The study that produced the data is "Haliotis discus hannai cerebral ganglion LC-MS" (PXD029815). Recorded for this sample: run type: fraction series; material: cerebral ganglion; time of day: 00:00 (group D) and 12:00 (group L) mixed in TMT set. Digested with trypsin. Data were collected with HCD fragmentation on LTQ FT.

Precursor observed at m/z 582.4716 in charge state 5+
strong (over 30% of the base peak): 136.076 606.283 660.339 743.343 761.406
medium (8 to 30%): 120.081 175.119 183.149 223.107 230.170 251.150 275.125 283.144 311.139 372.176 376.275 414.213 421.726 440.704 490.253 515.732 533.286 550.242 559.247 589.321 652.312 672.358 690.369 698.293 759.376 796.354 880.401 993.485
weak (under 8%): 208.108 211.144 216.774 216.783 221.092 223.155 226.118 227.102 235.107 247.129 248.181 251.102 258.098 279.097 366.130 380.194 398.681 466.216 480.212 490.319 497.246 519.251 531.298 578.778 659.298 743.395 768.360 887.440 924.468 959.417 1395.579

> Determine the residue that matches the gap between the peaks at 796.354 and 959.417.
Difference 163.063, in line with tyrosine (Y) (residue mass 163.063).

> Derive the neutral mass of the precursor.
By the relation M = (m/z − 1.00728) × 5, M is 2907.322 Da.

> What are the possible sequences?
YGMGHLHYASYDPIFYIHHSQTDR (0.99)

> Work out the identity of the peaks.
136.076 (imm(Y)) | 743.343 (y_6) | 606.283 (y_5) | 175.119 (y_1) | 120.081 (imm(F)) | 880.401 (y_7) | 440.704 (y_7(2+)) | 283.144 (internal-FY-CO) | 698.293 (b_12(2+)) | 652.312 (y_10(2+)) | 796.354 (b_7) | 311.139 (internal-FY) | 183.149 (internal-PI-CO) | 275.125 (internal-HH) | 251.150 (internal-HL) | 515.732 (b_9(2+)) | 559.247 (b_10(2+)) | 223.107 (internal-SY-CO) | 372.176 (y_6(2+)) | 550.242 (b_10-H2O(2+)) | 414.213 (internal-LHY) | 993.485 (y_8) | 497.246 (y_8(2+)) | 480.212 (b_8(2+)) | 578.778 (y_9(2+)) | 221.092 (b_2) | 768.360 (b_19(3+)) | 366.130 (internal-SYD) | 659.298 (b_6) | 398.681 (b_7(2+)) | 211.144 (internal-PI) | 1395.579 (b_12) | 959.417 (b_8) | 251.102 (internal-SY) | 223.155 (internal-HL-CO) | 279.097 (internal-YD) | 519.251 (y_4) | 235.107 (internal-YA) | 247.129 (internal-HH-CO)

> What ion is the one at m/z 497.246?
The signal at m/z 497.246 corresponds to y_8(2+), namely the last 8 residues (IHHSQTDR), charge 2+.

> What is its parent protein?
Hemocyanin type 1 (A0A7R6RYX0), residues 1879 to 1902.

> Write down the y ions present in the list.
y1, y4, y5, y6, y7, y8, y9 and y10.

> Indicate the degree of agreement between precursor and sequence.
The computed m/z is 582.4710; the error is therefore +1.0 ppm.